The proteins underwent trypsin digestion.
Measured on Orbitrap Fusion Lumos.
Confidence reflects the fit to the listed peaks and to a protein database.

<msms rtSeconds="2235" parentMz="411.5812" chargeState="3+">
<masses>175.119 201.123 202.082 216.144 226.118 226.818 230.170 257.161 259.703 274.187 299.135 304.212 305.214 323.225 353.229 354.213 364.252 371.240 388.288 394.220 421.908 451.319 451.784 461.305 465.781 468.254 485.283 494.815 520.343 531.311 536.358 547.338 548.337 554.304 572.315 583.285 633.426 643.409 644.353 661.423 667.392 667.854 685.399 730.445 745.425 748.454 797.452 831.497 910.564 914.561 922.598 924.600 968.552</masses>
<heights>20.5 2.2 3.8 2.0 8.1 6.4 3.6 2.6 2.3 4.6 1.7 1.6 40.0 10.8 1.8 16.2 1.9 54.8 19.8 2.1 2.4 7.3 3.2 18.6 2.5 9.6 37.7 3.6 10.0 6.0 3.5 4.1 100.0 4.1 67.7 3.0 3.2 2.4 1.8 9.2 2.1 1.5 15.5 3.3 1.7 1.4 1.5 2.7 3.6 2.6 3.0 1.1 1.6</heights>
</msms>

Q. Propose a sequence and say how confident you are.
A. DK[TMTpro]LSNPVR (very strong, 99%)

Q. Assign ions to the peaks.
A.
y1 175.119
internal-LS 201.123
internal-SN 202.082
y2-NH3 257.161
y2 274.187
internal-SNP 299.135
whole tag 305.214
y3-H2O 353.229
y3-NH3 354.213
y3 371.240
y4-NH3 468.254
y4 485.283
a2 520.343
b2-NH3 531.311
b2 548.337
y5-H2O 554.304
y5 572.315
a3 633.426
b3-H2O 643.409
b3 661.423
y6-H2O 667.392
y6 685.399
b4-H2O 730.445
b4 748.454

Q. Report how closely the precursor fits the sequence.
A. Using the theoretical m/z of 411.5809, one obtains an error of +0.7 ppm.